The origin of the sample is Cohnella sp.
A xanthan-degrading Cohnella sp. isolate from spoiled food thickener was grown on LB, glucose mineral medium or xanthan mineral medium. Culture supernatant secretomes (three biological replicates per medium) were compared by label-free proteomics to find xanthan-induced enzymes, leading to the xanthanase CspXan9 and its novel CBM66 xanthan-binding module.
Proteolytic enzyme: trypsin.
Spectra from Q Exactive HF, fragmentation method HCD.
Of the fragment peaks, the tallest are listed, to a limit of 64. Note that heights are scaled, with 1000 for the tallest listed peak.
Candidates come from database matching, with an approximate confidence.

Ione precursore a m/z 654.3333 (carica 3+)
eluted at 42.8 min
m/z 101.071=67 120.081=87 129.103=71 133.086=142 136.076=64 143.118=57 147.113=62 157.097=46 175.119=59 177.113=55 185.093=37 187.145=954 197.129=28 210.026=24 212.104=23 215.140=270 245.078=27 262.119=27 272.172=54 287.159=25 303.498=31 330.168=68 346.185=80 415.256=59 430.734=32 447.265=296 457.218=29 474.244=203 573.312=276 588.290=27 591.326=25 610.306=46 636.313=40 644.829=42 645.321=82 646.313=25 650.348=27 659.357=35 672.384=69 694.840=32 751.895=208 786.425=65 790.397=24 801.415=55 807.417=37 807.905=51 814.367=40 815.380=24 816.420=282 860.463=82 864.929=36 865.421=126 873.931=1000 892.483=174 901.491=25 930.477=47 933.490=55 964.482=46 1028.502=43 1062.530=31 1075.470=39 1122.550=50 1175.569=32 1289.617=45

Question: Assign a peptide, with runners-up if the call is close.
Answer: TLDEGQRVEFNVVQGNR
Estimated confidence: high

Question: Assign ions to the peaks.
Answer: 101.071 Q immonium, 120.081 F immonium, 175.119 y1, 187.145 a2, 197.129 b2-H2O, 215.140 b2, 245.078 int(DE), 262.119 int(FN), 287.159 y5++, 330.168 b3, 346.185 y3, 457.218 y4-NH3, 474.244 y4, 573.312 y5, 588.290 b10++, 636.313 b11-H2O++, 650.348 y11-H2O++, 659.357 y11++, 672.384 y6, 694.840 b12++, 751.895 y13++, 786.425 y7, 807.417 y14-H2O++, 807.905 y14-NH3++, 816.420 y14++, 864.929 y15-H2O++, 865.421 y15-NH3++, 873.931 y15++, 930.477 y16++, 933.490 y8, 1028.502 b9, 1062.530 y9, 1175.569 b10, 1289.617 b11

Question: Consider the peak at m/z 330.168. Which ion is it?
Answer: Peak at m/z 330.168, assigned b3: the first 3 residues (TLD), charge 1+.

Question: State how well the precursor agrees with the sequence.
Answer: From the calculated m/z, 654.3327, an error of +0.9 ppm follows.